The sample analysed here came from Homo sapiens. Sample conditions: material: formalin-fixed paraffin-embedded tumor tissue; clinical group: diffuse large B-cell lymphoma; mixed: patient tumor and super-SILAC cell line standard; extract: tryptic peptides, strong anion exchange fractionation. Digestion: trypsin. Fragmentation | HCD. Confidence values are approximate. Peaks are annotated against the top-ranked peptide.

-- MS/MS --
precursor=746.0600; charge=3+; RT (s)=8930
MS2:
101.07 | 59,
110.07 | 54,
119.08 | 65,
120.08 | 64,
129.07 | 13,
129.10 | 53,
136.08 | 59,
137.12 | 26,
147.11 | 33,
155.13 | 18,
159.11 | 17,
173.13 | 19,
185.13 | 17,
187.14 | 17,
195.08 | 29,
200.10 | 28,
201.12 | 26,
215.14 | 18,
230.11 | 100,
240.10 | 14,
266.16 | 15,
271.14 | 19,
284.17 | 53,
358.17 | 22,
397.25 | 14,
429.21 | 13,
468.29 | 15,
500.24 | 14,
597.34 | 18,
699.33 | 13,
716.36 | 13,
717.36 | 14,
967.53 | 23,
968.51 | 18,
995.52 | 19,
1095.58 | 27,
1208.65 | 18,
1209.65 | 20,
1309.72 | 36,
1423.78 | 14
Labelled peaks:
mz,ion
147.11,y1 +K
284.17,y2 +H
397.25,y3 +I
468.29,y4 +A
597.34,y5 +E
967.53,y8 +EQI
1095.58,y9 +Q
1208.65,y10 +L
1309.72,y11 +T
230.11,b2 +TQ
358.17,b3 +Q
429.21,b4 +A
500.24,b5 +A
699.33,b7 +QA
129.10,y1-H2O
266.16,y2-H2O
995.52,y18-NH3++
185.13,internal AI
187.14,internal IT-CO
200.10,internal QA
215.14,internal IT
271.14,internal QAA
101.07,immonium Q
110.07,immonium H
1209.65,y10 isotope
Candidates, best first:
1. TQQAAQAN[Deamidated]ITLQEQIEAIHK: low, 50%
2. TQQAAQANITLQEQIEAIHK selected as M+1: very low, 25%
3. TQQAAQ[Deamidated]ANITLQEQIEAIHK: very low, 20%
Protein: Splicing factor 3A subunit 1 (SF3A1, Q15459) | Protein positions: 512-531 | Organism: Homo sapiens | Observed mass: 2235.158 Da